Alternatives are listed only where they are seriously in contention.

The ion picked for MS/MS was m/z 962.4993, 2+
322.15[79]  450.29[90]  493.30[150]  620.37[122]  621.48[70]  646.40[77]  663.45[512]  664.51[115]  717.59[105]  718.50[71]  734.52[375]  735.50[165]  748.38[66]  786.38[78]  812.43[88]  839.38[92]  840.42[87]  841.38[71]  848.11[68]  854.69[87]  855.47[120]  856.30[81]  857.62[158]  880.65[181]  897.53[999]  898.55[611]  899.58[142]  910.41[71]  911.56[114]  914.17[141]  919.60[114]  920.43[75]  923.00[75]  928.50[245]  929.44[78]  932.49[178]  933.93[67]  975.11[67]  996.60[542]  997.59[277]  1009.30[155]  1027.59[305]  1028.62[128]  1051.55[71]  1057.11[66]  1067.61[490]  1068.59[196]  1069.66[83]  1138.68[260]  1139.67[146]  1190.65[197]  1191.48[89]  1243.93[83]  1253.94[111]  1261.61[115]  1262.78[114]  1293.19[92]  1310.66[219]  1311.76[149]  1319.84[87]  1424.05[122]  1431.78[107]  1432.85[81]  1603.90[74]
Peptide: IEEELGDAAVYAGLK[Carbamyl]FR
Est. probability: 0.90
Modified residues: carbamylation on K15; Elemental formula: C86H134N22O28; Calculated monoisotopic mass: 1922.9738 Da; Explained intensity: 68%; Bonds covered: 9 of 16; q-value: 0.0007; Residues whose order the peaks leave open: I1-L5, G6-D7, G13-L14, F16-R17
Fragment annotation:
322.15,y2
493.30,y3
646.40,y5-17
663.45,y5
664.51,y5 isotope
734.52,y6
735.50,y6 isotope
786.38,b7
839.38,b8-18
897.53,y7
898.55,y7 isotope
910.41,b9-18
928.50,b9
929.44,b9 isotope
996.60,y8
997.59,y8 isotope
1027.59,b10
1028.62,b10 isotope
1067.61,y9
1068.59,y9 isotope
1138.68,y10
1139.67,y10 isotope
1190.65,b11
1191.48,b11 isotope
1261.61,b12
1262.78,b12 isotope
1310.66,y12
1311.76,y12 isotope
1431.78,b14
1432.85,b14 isotope

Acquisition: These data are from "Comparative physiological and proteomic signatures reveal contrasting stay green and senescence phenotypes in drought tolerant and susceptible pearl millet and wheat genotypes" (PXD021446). Species listed for the study: Triticum aestivum and [Pennisetum] glaucum subsp. monodii. SDS/phenol protein extraction, SDS-PAGE pre-fractionation, in-gel trypsin digestion; 1 µg peptides on EASY-Spray C18 50 cm column, 90 min gradient, nESI-MS/MS on LTQ Orbitrap Elite, top-20 CID data-dependent acquisition; NSAF label-free quantification. Sample details: extract: total protein, SDS-PAGE pre-fractionated, in-gel tryptic digest. The proteins were cleaved with trypsin. Note that the data were acquired on LTQ Orbitrap Elite with CID fragmentation. Expect fragment mass errors of up to 0.5 m/z.